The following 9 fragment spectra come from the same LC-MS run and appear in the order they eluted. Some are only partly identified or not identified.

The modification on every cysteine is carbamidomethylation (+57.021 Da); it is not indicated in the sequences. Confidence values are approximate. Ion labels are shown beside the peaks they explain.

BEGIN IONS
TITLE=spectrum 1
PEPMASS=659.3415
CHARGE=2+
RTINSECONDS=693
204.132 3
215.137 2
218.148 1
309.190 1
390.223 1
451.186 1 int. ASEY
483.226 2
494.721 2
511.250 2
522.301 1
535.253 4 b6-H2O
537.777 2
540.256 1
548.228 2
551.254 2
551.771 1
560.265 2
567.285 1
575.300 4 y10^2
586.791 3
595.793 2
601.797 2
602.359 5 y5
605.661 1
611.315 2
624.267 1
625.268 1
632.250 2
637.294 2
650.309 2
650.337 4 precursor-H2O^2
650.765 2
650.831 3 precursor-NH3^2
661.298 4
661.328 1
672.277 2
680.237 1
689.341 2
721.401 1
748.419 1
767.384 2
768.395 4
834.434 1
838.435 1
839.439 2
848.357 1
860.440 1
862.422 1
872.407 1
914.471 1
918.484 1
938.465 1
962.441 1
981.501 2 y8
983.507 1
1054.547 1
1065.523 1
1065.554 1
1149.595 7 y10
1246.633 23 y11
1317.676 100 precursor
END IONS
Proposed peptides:
* APPASEYTPTRK	0.65
* anything else	0.35

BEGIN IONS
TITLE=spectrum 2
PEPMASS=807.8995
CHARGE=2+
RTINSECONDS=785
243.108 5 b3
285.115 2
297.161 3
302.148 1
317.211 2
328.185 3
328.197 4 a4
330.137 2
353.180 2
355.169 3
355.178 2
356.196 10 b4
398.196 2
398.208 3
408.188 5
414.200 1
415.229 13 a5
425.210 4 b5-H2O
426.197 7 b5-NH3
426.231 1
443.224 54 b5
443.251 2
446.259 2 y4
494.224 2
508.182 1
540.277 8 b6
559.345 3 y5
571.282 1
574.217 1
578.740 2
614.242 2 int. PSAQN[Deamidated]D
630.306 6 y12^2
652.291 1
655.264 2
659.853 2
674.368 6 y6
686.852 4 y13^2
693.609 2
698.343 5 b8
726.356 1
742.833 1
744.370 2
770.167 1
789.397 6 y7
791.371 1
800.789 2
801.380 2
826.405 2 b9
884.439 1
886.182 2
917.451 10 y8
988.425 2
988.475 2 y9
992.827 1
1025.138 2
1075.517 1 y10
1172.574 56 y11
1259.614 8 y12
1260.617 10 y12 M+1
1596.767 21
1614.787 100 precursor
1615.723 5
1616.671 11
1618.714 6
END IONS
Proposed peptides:
* GANLSPSAQN[Deamidated]DLEVAK	0.99

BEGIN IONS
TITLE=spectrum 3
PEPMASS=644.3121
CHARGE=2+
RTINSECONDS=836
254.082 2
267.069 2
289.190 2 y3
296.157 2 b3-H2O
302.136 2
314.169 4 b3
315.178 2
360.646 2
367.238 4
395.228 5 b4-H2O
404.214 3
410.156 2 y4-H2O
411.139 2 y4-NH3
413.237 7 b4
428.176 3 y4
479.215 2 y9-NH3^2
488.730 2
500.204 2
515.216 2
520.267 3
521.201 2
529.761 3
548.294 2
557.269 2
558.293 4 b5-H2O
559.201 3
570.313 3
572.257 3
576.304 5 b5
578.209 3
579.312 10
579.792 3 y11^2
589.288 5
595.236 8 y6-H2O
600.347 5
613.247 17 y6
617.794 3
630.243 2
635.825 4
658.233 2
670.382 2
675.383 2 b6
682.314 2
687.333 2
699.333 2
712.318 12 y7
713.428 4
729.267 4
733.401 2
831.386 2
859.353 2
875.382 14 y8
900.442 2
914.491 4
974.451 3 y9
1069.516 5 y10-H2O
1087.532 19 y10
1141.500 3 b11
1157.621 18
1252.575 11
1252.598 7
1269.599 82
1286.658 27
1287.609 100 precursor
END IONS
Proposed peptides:
* EALVYVGQDAAK and an aluminium ion in place of three protons (+23.958 Da), position not fixed by the fragments	0.90

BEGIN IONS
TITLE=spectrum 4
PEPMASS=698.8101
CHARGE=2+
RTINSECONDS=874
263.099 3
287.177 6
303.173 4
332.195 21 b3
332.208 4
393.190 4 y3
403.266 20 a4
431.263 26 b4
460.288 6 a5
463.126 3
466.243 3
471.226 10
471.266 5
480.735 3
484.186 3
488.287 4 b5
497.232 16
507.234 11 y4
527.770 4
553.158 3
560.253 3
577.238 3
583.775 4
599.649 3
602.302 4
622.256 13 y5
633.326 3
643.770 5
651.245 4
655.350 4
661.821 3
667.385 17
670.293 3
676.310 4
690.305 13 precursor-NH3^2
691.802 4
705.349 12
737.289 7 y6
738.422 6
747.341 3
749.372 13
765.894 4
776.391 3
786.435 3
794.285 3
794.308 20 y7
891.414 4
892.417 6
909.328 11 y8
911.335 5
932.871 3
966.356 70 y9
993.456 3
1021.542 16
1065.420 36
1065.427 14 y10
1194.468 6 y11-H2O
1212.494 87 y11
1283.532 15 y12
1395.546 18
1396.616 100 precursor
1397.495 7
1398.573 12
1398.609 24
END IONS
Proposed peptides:
* IAFVGDGDN[Deamidated]NMSR	0.95

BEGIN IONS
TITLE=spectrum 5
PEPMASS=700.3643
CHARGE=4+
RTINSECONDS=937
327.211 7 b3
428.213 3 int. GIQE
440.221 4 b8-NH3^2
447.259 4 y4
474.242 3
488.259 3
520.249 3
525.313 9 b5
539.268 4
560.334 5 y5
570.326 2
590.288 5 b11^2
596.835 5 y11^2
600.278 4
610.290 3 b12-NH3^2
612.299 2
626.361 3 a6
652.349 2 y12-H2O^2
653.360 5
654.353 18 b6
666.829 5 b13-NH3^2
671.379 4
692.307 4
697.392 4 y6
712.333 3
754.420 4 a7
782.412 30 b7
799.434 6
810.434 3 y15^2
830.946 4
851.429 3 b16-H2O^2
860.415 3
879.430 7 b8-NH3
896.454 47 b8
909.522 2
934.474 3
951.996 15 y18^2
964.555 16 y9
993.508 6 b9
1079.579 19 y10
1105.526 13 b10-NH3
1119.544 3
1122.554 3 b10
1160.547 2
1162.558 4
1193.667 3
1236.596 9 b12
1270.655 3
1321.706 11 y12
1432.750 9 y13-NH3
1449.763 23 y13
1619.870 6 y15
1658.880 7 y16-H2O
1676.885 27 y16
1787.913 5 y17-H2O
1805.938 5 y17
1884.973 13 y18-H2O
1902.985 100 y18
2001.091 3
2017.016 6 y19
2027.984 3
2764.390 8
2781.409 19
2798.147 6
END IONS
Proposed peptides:
* AVRPTEQNPEGGIQEIN[Deamidated]GPIHISNVK	0.99

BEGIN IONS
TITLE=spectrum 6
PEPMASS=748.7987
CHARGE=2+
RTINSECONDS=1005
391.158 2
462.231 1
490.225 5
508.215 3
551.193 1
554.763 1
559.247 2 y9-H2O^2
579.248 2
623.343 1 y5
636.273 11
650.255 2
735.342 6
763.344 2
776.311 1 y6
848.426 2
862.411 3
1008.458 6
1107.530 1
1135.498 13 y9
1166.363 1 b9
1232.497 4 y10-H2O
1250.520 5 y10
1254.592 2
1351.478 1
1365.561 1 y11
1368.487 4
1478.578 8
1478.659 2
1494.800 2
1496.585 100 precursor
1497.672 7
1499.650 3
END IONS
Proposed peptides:
* MDDPVYDYELAK, carrying a calcium ion in place of two protons (+37.947 Da) at an undetermined site	0.40
* anything else	0.60

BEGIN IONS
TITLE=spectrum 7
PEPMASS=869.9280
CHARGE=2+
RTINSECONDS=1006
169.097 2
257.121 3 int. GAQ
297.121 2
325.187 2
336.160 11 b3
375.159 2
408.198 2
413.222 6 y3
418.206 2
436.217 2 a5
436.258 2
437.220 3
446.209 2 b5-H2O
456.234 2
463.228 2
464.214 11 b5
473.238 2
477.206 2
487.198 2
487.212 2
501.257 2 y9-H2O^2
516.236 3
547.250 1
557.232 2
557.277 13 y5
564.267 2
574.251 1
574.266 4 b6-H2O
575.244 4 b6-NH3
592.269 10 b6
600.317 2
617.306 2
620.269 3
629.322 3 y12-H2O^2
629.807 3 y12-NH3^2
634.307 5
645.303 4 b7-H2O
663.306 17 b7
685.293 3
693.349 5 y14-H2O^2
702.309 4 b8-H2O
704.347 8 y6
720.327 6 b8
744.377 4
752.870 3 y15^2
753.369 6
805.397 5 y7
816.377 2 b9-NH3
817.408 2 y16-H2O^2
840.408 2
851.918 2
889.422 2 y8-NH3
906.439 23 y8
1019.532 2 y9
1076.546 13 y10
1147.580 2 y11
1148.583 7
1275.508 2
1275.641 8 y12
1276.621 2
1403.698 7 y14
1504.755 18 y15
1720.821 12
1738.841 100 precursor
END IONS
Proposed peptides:
* SFTGAQAGITTFGSHTR	0.99

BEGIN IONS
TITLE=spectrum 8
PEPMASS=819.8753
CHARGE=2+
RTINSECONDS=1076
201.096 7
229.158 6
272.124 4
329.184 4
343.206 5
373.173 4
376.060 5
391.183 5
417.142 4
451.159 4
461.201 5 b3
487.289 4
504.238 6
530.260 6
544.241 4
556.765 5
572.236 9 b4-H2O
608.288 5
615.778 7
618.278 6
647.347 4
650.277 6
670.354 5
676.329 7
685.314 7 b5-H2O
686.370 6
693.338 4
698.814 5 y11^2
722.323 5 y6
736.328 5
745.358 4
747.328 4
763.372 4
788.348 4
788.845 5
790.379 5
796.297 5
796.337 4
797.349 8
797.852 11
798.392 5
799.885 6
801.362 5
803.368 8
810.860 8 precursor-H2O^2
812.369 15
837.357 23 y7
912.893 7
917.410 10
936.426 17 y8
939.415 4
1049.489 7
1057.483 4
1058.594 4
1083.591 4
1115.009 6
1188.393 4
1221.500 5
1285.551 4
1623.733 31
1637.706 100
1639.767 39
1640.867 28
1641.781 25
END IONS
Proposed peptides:
* ELW[Dioxidation]EIVDTSEETR	0.40
* anything else	0.60

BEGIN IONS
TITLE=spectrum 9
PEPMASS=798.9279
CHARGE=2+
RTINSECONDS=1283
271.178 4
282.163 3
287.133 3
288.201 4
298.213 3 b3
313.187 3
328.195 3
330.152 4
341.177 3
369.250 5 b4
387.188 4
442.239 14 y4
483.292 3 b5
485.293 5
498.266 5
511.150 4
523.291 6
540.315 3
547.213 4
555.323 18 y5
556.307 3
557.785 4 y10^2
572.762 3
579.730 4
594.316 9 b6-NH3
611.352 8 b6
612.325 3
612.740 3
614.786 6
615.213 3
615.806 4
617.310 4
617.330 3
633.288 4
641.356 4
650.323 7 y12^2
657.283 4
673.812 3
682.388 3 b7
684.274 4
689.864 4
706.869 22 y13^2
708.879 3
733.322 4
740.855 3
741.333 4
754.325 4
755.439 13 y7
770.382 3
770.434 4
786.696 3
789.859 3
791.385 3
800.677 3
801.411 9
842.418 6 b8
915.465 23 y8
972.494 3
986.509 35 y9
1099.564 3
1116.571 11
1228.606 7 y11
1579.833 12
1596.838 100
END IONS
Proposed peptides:
* ALLANQACSLILN[Ammonia-loss]GR	0.70
* anything else	0.30

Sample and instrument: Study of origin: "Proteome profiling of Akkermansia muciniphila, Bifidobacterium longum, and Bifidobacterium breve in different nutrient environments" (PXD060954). The sample was obtained from Akkermansia muciniphila ATCC BAA-835. The digest was prepared with trypsin. Acquisition was done on timsTOF Pro.